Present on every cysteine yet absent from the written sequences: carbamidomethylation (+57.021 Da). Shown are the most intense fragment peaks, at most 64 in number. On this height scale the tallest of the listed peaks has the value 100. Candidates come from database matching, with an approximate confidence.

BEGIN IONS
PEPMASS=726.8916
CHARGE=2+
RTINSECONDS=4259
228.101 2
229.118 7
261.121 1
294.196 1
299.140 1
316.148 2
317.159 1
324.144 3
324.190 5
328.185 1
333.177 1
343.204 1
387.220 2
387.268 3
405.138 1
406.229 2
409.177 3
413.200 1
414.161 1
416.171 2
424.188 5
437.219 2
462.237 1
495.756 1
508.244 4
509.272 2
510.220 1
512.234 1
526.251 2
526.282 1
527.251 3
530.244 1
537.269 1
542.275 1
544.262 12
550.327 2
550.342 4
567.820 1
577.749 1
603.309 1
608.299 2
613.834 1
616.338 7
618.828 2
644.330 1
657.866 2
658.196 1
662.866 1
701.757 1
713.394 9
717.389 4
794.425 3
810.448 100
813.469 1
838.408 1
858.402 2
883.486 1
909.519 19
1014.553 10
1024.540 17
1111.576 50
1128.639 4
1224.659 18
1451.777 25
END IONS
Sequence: EVISDVPYYIVR (0.99)
Error: +1.8 ppm; Matched intensity: 68%; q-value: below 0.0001
Peak annotations: y(6) (810.448), y(9) (1111.576), y(7) (909.519), y(10) (1224.659), y(8) (1024.540), b(5) (544.262), y(5) (713.394), b(2) (229.118), int PYY (424.188), b(3)-H2O (324.190), y(4) (550.342), y(3) (387.268), b(5)-H2O (526.251), int ISD (316.148), int PY (261.121), int PYYI (537.269)

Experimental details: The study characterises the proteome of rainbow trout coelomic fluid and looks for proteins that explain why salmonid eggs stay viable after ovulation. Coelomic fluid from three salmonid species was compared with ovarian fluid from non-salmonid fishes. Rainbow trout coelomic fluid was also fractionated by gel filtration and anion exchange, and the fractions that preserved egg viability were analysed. Proteins were cut into peptides with trypsin. Acquisition was done on timsTOF Pro.